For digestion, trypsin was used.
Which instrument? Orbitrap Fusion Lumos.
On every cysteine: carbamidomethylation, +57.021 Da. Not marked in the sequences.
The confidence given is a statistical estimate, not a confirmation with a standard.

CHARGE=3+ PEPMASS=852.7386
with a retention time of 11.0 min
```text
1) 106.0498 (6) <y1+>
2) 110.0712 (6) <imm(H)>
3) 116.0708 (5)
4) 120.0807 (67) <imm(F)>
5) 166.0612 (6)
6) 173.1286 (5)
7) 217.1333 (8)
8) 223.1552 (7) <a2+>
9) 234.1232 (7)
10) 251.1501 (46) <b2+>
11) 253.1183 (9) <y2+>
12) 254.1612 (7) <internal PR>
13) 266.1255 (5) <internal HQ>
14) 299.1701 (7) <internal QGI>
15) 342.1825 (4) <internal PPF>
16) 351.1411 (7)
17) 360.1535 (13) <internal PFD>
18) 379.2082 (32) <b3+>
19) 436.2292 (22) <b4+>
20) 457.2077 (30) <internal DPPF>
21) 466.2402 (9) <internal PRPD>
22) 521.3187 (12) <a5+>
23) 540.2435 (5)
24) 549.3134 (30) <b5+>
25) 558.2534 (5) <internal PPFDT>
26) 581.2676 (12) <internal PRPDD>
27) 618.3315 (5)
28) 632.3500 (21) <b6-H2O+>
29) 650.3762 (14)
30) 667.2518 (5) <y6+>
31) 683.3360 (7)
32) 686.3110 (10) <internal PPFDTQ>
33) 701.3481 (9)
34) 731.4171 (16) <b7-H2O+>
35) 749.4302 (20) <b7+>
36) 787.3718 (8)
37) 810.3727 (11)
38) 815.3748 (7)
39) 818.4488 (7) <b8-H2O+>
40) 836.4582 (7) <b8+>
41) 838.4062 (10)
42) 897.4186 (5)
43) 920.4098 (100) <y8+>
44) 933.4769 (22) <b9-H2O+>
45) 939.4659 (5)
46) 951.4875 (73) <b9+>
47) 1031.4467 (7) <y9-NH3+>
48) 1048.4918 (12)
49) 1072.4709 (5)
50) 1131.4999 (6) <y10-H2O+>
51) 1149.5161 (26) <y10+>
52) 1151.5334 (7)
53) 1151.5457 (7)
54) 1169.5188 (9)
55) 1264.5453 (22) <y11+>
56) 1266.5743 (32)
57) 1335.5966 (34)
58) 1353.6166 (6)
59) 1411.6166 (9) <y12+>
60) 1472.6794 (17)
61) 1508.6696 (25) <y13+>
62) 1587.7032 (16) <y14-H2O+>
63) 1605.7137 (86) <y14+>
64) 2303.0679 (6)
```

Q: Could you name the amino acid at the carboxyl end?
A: S (serine).

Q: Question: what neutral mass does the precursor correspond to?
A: Neutral mass: 2555.194 Da; formula: (m/z − 1.00728) × 3.

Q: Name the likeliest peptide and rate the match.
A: LHQGITVSDPPFDTQPRPDDSFS (prob. 0.99)